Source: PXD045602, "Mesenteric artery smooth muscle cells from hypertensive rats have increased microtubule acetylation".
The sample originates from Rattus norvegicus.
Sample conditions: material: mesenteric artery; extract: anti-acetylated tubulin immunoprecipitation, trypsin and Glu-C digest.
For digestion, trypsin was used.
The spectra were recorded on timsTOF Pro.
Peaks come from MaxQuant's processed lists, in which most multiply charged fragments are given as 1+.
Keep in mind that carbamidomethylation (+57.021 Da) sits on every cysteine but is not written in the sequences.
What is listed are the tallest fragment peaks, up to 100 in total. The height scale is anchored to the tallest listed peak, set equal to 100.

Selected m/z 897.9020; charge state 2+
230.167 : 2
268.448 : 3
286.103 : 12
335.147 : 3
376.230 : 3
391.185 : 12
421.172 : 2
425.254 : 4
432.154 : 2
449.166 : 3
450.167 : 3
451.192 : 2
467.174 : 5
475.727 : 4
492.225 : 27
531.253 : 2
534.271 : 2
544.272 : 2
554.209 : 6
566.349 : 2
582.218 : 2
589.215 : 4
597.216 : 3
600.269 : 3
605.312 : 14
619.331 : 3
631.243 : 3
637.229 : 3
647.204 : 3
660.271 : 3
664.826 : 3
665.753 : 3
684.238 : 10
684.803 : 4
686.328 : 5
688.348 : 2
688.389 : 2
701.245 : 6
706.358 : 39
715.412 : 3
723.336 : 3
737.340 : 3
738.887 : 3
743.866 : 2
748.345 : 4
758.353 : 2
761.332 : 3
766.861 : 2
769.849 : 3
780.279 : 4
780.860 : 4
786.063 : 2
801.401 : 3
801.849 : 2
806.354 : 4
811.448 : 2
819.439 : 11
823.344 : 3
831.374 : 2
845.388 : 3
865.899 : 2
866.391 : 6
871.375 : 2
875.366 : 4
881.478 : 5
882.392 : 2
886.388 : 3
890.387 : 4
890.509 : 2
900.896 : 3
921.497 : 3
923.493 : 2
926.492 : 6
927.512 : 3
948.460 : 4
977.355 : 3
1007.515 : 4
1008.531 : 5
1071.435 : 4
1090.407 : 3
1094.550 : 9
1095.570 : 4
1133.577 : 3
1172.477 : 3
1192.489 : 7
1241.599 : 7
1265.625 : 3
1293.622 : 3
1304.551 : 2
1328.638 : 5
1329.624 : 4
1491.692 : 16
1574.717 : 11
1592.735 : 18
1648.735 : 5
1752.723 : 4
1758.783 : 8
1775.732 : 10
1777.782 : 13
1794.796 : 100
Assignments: parent = 1794.796, y6 = 706.358, y4 = 492.225, y14 = 1592.735, y13 = 1491.692, y5 = 605.312, y3 = 391.185, b3-H2O = 286.103, y7 = 819.439, y14-H2O = 1574.717, y10 = 1094.550, y11 = 1241.599, b5 = 554.209, b6 = 701.245, y12 = 1328.638, b4 = 467.174, b10-H2O = 1071.435, y9 = 1007.515, y13-H2O++ = 737.340, y12++ = 664.826, b4-H2O = 449.166, b11-H2O = 1172.477, y6-H2O = 688.348, y15-H2O++ = 831.374, b14++ = 766.861, parent-CH4SO++ = 865.899, b14-NH3++ = 758.353
First choice: DSTYSM[Oxidation]SSTLTLTKDE
Confidence: almost certain
Lower-ranked matches: none
Chemical formula: C73H119N17O33S
Theoretical neutral mass: 1793.7877 Da
Precursor mass error: +1.0 ppm
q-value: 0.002
Peptide ends: one end was not made by the enzyme
Order not fixed by the main ion series: D1-S2, S8-T9, D15-E16